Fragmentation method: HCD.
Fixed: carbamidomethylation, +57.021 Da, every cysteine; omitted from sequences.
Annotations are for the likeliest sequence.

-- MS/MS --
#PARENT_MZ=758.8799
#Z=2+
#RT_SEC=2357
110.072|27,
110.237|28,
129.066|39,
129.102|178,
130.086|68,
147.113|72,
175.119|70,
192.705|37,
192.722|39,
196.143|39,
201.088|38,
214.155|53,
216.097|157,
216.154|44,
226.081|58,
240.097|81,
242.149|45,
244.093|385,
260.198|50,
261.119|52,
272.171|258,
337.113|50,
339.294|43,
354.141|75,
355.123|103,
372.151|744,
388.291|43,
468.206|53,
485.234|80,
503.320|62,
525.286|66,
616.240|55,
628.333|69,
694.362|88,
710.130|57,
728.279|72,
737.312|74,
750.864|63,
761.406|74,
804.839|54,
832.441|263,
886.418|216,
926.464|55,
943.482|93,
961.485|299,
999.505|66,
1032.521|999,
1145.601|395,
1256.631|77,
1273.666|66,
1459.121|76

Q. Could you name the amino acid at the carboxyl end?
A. K (lysine).

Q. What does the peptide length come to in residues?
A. Length: 13 residues.

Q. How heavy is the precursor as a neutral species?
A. 1515.745 Da = 2 × (m/z − 1.00728).

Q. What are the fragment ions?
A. {"129.102": "y1-H2O", "130.086": "y1-NH3", "147.113": "y1", "201.088": "internal-AE", "214.155": "internal-QI-CO", "216.097": "a2", "226.081": "b2-H2O", "242.149": "internal-QI", "244.093": "b2", "260.198": "y2", "354.141": "b3-H2O", "355.123": "b3-NH3", "372.151": "b3", "388.291": "y3", "468.206": "b4-NH3", "485.234": "b4", "503.320": "y4", "628.333": "y11-H2O++", "761.406": "y6", "832.441": "y7", "943.482": "y8-H2O", "961.485": "y8", "1032.521": "y9", "1145.601": "y10", "1256.631": "y11-NH3", "1273.666": "y11"}

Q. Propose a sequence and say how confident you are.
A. {"NEQIAEAEEDKIK": 0.99}

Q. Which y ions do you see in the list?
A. y1, y2, y3, y4, y6, y7, y8, y9, y10 and y11.